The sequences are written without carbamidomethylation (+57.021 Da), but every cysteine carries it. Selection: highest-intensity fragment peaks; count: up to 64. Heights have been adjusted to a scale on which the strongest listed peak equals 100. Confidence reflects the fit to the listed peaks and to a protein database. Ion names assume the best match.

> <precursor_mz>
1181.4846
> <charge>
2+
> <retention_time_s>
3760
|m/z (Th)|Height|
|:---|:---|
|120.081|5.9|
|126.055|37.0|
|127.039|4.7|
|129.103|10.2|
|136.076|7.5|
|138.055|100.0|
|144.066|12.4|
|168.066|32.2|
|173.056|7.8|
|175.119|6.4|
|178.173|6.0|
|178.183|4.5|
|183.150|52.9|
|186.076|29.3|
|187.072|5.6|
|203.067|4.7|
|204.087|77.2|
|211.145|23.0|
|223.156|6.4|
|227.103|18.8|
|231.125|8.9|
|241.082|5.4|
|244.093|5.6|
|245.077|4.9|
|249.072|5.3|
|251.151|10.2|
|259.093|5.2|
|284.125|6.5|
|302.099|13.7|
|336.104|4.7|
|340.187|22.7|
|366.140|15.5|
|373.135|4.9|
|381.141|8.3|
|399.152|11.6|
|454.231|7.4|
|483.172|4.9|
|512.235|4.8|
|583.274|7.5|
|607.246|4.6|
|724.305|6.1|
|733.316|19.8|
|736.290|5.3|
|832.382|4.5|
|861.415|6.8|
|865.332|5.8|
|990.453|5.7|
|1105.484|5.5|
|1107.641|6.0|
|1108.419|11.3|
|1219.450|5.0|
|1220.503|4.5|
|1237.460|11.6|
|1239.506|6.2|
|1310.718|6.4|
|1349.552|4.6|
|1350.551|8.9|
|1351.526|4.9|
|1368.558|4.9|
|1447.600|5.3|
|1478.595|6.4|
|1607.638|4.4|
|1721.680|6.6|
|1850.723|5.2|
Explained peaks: 249.07 (y2 +DD) | 336.10 (y3 +S) | 483.17 (y4 +F) | 733.32 (y6 +HI) | 861.42 (y7 +K) | 990.45 (y8 +E) | 1105.48 (y9 +D) | 1220.50 (y10 +D) | 1349.55 (y11 +E) | 1478.60 (y12 +E) | 1607.64 (y13 +E) | 1721.68 (y14 +N) | 1850.72 (y15 +E) | 173.06 (b2 +DG) | 302.10 (b3 +E) | 399.15 (b4 +P) | 512.24 (b5 +I) | 381.14 (b4-H2O) | 120.08 (immonium F)
Leading candidate: DGEPIENEEEDDEKHIFSDD
Confidence in the match: near certain
Chemical formula: C97H140N24O45; Calculated monoisotopic mass: 2360.9404 Da; Explained intensity: 18%; Protein: Neural cell adhesion molecule 1 (Ncam1, P13595); Neutral mass: 2360.955 Da; Stretches of unproven order: D1-G2, H15-I16

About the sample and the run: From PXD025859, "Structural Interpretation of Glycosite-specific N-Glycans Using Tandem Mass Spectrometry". Sample conditions: organism: Mus musculus; material: brain; treatment: sialidase. Digest: trypsin. Instrument: Orbitrap Fusion Lumos, HCD.